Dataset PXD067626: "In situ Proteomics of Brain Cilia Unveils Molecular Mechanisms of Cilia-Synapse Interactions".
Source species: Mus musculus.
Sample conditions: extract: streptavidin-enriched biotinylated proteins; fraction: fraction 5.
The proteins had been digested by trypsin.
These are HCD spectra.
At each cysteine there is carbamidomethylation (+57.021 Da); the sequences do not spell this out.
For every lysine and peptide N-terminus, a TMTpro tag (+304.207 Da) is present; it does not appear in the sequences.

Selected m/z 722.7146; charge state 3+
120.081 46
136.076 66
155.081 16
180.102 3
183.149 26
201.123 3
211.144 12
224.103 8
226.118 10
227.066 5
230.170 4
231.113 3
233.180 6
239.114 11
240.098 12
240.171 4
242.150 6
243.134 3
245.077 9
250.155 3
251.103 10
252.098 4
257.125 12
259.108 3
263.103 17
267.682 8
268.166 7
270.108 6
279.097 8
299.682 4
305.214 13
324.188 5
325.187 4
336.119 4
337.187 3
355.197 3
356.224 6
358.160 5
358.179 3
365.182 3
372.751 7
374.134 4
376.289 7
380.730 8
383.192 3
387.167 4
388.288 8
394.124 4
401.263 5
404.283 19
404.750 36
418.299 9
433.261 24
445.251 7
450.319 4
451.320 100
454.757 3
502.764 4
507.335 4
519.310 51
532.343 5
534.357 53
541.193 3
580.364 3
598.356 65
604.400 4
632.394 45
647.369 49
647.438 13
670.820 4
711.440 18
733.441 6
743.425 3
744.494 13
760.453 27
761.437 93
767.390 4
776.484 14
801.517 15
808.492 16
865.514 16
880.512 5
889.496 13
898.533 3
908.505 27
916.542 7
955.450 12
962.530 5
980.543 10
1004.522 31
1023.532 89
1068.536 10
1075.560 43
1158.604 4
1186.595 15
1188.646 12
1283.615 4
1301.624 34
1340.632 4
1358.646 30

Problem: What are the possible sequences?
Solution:
* VDIEFDYDGPLM[+15.9949]K [0.99]

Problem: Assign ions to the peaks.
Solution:
451.32  y1
598.36  y2
299.68  y2++
711.44  y3
356.22  y3++
808.49  y4
404.75  y4++
865.51  y5
433.26  y5++
980.54  y6
404.28  b1
519.31  b2
632.39  b3
761.44  b4
908.51  b5
1023.53  b6
1186.60  b7
1301.62  b8
1358.65  b9
534.36  y2-CH4SO
267.68  y2-CH4SO++
647.44  y3-CH4SO
744.49  y4-CH4SO
372.75  y4-CH4SO++
801.52  y5-CH4SO
401.26  y5-CH4SO++
916.54  y6-CH4SO
962.53  y6-H2O
743.43  b4-H2O
1283.62  b8-H2O
1340.63  b9-H2O
376.29  a1
604.40  a3
733.44  a4
880.51  a5
1158.60  a7
155.08  int. GP
183.15  int. PL-CO
211.14  int. PL
243.13  int. IE
251.10  int. DY-CO
263.10  int. FD
268.17  int. GPL
270.11  int. DGP
279.10  int. DY
336.12  int. YDG
358.16  int. DIE
358.18  int. PLM[+15.9949]
383.19  int. DGPL
394.12  int. DYD
541.19  int. FDYD
120.08  Imm-F
136.08  Imm-Y
305.21  cleaved tag

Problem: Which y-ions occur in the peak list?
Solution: y1, y2, y3, y4, y5 and y6.

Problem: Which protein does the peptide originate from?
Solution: 4-aminobutyrate aminotransferase, mitochondrial (Abat, P61922), residues 35 to 47.

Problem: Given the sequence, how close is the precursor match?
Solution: Against the calculated m/z of 722.7143, the error is +0.4 ppm.

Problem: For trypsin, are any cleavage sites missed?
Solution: No.